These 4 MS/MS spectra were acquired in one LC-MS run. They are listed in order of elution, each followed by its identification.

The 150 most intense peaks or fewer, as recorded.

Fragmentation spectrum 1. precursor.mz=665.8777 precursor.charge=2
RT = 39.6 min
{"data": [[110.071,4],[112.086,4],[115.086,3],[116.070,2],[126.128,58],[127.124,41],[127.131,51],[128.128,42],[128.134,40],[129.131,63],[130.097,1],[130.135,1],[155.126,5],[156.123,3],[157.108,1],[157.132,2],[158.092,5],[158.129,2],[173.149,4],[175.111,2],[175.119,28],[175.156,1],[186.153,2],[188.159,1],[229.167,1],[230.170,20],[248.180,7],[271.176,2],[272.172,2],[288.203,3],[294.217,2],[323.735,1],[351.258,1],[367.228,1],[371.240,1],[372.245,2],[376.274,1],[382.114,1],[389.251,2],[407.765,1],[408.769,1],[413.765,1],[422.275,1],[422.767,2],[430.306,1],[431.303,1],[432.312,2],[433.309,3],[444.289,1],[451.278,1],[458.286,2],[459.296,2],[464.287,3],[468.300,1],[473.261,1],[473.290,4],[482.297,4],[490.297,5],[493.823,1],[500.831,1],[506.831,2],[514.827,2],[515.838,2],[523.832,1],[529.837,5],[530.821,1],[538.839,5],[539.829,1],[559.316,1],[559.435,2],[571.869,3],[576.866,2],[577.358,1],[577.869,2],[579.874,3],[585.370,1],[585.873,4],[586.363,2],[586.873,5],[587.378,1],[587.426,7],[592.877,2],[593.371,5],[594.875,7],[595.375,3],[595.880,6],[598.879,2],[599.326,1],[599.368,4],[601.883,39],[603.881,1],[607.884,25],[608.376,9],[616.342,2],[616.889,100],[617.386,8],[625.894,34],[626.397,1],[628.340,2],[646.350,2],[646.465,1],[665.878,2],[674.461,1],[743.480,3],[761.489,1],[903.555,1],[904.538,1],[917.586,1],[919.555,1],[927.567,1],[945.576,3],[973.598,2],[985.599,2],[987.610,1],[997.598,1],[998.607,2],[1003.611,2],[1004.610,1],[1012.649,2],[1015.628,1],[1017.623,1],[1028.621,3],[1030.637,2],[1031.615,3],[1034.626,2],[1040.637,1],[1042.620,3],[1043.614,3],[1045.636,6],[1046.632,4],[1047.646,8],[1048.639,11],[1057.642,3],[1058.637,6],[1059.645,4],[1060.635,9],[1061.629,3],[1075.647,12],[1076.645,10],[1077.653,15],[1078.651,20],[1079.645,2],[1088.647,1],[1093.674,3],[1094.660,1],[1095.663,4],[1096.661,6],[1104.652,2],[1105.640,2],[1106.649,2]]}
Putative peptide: (+229.16)-K(+229.16)SS(+79.97)TTLR, fairly high, 85%; else (+229.16)-K(+229.16)S(+79.97)STTLR, very low, 10%
Peak labels (top candidate):
* 112.086 = imm(R-NH3)
* 126.128 = tag reporter
* 127.124 = tag reporter
* 127.131 = tag reporter
* 128.128 = tag reporter
* 128.134 = tag reporter
* 129.131 = tag reporter
* 130.135 = tag reporter
* 157.108 = y1-H2O
* 158.092 = y1-NH3
* 175.119 = y1
* 230.170 = cleaved tag
* 271.176 = y2-NH3
* 288.203 = y2
* 371.240 = y3-H2O
* 389.251 = y3
* 422.767 = b4-H3PO4^2
* 473.290 = b5-H3PO4^2
* 490.297 = y4
* 529.837 = b6-H3PO4^2
* 559.316 = y5-H3PO4
* 559.435 = a1
* 587.426 = b1
* 616.889 = precursor-H3PO4^2
* 617.386 = precursor-H3PO4^2 M+1
* 646.350 = y6-H3PO4
* 646.465 = a2
* 665.878 = precursor^2
* 674.461 = b2
* 743.480 = b3-H3PO4
* 945.576 = b5-H3PO4

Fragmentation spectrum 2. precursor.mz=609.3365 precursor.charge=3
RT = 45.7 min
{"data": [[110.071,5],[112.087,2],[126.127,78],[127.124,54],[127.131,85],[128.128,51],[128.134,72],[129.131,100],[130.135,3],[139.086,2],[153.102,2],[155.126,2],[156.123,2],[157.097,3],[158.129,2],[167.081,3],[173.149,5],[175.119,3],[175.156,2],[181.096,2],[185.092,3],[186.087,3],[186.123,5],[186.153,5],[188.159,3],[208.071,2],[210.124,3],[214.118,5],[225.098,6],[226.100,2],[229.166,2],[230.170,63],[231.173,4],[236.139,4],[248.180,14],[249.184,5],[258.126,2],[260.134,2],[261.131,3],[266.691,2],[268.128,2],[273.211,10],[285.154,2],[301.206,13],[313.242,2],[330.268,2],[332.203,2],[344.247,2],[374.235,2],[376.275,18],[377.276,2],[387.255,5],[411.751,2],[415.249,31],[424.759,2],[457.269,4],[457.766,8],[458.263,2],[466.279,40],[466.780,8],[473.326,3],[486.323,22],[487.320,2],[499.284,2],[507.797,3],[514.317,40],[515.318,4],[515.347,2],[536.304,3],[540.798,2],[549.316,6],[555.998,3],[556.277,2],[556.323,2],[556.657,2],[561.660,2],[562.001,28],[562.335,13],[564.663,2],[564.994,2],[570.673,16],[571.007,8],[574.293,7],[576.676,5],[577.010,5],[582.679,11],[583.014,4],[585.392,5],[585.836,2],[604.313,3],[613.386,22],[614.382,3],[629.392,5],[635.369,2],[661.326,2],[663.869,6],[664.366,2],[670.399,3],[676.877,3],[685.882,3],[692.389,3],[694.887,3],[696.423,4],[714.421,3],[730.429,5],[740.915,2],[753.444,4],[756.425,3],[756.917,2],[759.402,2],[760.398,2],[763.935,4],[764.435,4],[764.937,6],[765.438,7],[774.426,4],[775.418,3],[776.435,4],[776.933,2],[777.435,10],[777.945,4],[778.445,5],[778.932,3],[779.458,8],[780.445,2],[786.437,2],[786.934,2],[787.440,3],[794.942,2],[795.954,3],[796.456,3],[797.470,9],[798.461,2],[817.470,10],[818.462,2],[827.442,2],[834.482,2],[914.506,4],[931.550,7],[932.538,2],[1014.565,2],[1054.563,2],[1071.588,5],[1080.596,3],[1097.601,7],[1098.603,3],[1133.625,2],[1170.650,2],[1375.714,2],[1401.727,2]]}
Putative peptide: (+229.16)-ANVVTT(+79.97)PSTNRK(+229.16), high, 98%
Peak labels:
* 112.087 = imm(R-NH3)
* 126.127 = tag reporter
* 127.124 = tag reporter
* 127.131 = tag reporter
* 128.128 = tag reporter
* 128.134 = tag reporter
* 129.131 = tag reporter
* 130.135 = tag reporter
* 157.097 = internal-PS-CO
* 167.081 = internal-PS-H2O
* 185.092 = internal-PS
* 186.123 = internal-NV-CO
* 214.118 = internal-NV
* 230.170 = cleaved tag
* 231.173 = cleaved tag M+1
* 266.691 = y2^2
* 273.211 = a1
* 301.206 = b1
* 374.235 = y4^2
* 376.275 = y1
* 377.276 = y1 M+1
* 387.255 = a2
* 415.249 = b2
* 457.269 = y6-H2O^2
* 457.766 = y6-NH3^2
* 458.263 = y6-NH3^2 M+1
* 466.279 = y6^2
* 466.780 = y6^2 M+1
* 486.323 = a3
* 507.797 = y7-H3PO4^2
* 514.317 = b3
* 515.318 = b3 M+1
* 515.347 = y2-NH3
* 576.676 = precursor-H3PO4^3
* 577.010 = precursor-H3PO4^3 M+1
* 585.392 = a4
* 613.386 = b4
* 629.392 = y3-NH3
* 676.877 = b11-H3PO4^2
* 696.423 = b5-H2O
* 797.470 = b6-H3PO4
* 817.470 = y5-NH3
* 931.550 = y6

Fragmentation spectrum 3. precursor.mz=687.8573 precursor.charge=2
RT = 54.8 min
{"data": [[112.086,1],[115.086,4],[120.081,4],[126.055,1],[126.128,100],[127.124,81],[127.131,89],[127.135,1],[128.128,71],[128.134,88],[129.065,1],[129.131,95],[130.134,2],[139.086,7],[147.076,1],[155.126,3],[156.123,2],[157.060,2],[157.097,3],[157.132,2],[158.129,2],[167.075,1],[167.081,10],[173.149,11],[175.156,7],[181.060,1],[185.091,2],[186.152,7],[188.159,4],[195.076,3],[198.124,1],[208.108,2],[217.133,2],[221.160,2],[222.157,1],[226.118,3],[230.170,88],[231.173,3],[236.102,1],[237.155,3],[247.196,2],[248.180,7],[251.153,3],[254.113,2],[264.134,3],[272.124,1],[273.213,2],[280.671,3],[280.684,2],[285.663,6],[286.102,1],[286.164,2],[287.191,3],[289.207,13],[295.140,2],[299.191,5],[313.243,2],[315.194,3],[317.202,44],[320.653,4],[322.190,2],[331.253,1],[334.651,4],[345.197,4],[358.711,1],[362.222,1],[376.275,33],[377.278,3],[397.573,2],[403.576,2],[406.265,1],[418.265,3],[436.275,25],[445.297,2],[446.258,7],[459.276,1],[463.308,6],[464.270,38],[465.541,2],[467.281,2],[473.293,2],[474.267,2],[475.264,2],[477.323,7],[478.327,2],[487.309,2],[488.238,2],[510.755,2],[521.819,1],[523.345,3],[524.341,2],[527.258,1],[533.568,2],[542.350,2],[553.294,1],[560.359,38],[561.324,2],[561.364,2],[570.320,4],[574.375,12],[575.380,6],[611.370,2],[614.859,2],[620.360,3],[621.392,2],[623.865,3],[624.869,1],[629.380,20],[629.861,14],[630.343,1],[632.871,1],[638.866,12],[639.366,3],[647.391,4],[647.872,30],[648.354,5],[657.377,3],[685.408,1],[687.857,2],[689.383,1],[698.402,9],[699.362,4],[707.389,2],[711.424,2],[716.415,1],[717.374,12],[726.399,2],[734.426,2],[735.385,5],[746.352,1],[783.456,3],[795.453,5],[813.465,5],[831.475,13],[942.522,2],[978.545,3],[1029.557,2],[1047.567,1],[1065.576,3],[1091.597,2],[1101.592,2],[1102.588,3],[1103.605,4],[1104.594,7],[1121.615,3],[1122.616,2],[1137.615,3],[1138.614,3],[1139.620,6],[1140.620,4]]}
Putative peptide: (+229.16)-SFPSS(+79.97)PSK(+229.16), high, 98%
Peak labels:
* 120.081 = imm(F)
* 126.128 = tag reporter
* 127.124 = tag reporter
* 127.131 = tag reporter
* 127.135 = tag reporter
* 128.128 = tag reporter
* 128.134 = tag reporter
* 129.131 = tag reporter
* 130.134 = tag reporter
* 230.170 = cleaved tag
* 231.173 = cleaved tag M+1
* 289.207 = a1
* 315.194 = y4-H3PO4^2
* 317.202 = b1
* 358.711 = y5-H3PO4^2
* 376.275 = y1
* 377.278 = y1 M+1
* 436.275 = a2
* 445.297 = y2-H2O
* 446.258 = b2-H2O
* 463.308 = y2
* 464.270 = b2
* 542.350 = y3-H2O
* 560.359 = y3
* 561.324 = b3
* 561.364 = y3 M+1
* 620.360 = a4
* 629.380 = y4-H3PO4
* 630.343 = b4-H2O
* 638.866 = precursor-H3PO4^2
* 639.366 = precursor-H3PO4^2 M+1
* 648.354 = b4
* 687.857 = precursor^2
* 716.415 = y5-H3PO4
* 717.374 = b5-H3PO4
* 813.465 = y6-H3PO4

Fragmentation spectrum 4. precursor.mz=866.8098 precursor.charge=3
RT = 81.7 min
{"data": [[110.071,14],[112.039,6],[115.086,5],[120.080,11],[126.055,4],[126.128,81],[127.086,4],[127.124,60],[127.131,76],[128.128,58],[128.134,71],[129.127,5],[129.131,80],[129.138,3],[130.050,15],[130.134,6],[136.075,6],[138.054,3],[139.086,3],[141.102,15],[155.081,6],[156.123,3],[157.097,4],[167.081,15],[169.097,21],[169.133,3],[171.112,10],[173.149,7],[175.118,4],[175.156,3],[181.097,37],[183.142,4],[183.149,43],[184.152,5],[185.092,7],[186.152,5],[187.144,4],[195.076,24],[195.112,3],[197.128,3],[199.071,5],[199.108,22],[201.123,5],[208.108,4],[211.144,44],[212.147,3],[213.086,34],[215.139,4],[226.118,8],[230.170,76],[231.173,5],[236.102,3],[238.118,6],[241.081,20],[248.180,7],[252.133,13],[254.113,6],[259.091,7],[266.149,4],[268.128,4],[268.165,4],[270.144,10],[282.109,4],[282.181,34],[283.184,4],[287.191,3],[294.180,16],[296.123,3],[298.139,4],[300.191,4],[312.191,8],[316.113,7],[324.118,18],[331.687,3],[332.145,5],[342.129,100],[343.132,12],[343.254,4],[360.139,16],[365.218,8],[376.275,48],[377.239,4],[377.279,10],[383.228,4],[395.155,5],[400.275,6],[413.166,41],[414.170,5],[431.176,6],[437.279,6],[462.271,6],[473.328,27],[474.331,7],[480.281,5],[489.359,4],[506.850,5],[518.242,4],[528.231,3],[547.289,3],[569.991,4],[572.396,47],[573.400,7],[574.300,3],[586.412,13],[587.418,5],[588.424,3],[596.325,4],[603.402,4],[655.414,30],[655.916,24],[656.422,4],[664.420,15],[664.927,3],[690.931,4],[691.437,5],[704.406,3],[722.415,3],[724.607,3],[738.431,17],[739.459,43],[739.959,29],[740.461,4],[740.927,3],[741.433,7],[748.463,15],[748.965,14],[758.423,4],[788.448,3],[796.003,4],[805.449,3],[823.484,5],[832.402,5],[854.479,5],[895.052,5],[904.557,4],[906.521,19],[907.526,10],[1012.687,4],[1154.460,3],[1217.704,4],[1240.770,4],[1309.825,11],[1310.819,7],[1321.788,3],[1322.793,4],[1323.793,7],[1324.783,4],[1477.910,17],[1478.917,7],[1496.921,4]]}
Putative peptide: (+42.01)-SETAPLAPTIPAPAEK(+229.16)T(+79.97)PVK(+229.16), high, 99%
Peak labels:
* 126.128 = tag reporter
* 127.124 = tag reporter
* 127.131 = tag reporter
* 128.128 = tag reporter
* 128.134 = tag reporter
* 129.127 = tag reporter
* 129.131 = tag reporter
* 129.138 = tag reporter
* 130.134 = tag reporter
* 230.170 = cleaved tag
* 231.173 = cleaved tag M+1
* 241.081 = b2-H2O
* 252.133 = internal-TAP-H2O
* 259.091 = b2
* 266.149 = internal-PAP
* 270.144 = internal-TAP
* 282.181 = internal-APL
* 283.184 = internal-APL M+1
* 294.180 = internal-PTI-H2O
* 298.139 = internal-PAE
* 312.191 = internal-PTI
* 332.145 = a3
* 342.129 = b3-H2O
* 343.132 = b3-H2O M+1
* 360.139 = b3
* 376.275 = y1
* 377.279 = y1 M+1
* 383.228 = internal-TAPL
* 413.166 = b4-H2O
* 414.170 = b4-H2O M+1
* 431.176 = b4
* 480.281 = internal-PLAPT
* 506.850 = y5-H3PO4^2
* 528.231 = b5
* 572.396 = y3
* 573.400 = y3 M+1
* 655.414 = y8-H3PO4^2
* 655.916 = y8-H3PO4^2 M+1
* 656.422 = y8-H3PO4^2 M+2
* 690.931 = y9-H3PO4^2
* 691.437 = y9-H3PO4^2 M+1
* 704.406 = y8^2
* 739.459 = y10-H3PO4^2
* 739.959 = y10-H3PO4^2 M+1
* 740.461 = y10-H3PO4^2 M+2
* 788.448 = y10^2
* 796.003 = y11-H3PO4^2
* 823.484 = internal-PAPAEK(+229.16)
* 895.052 = y13-H3PO4^2
* 1012.687 = y5-H3PO4
* 1309.825 = y8-H3PO4
* 1310.819 = y8-H3PO4 M+1
* 1477.910 = y10-H3PO4
* 1478.917 = y10-H3PO4 M+1

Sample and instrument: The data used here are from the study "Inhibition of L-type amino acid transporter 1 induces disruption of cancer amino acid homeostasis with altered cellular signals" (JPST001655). The biological material was derived from Homo sapiens. Protein cleavage by trypsin. The data come from Q Exactive.